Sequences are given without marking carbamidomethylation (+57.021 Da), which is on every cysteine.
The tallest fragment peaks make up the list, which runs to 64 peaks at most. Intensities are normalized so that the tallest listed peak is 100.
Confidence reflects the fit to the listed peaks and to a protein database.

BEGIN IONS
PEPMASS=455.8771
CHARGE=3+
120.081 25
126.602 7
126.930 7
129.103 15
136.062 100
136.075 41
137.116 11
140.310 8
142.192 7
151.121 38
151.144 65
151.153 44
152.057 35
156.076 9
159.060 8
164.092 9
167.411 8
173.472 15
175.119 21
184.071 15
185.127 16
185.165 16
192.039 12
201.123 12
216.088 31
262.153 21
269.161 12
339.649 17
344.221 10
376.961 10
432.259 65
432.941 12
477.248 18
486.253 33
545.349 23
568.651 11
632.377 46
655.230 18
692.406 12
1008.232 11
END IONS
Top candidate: NS[Phospho]LSDHSLGISR
Assignment confidence: 75%
Other possibilities: NSLS[Phospho]DHSLGISR 20%
Neutral mass: 1364.609 Da
Peaks accounted for (first sequence): y1 at 175.12 | y2 at 262.15 | y4 at 432.26 | y5 at 545.35 | y6 at 632.38 | y9^2 at 486.25 | y9-18^2 at 477.25 | b2-98 at 184.07

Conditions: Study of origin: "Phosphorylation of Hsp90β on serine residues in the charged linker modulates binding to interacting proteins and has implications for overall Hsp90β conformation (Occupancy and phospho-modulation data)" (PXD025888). The material is from Homo sapiens. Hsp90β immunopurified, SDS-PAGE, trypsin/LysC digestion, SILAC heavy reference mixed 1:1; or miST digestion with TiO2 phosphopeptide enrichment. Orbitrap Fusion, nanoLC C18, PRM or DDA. For these measurements the instrument was Orbitrap Fusion.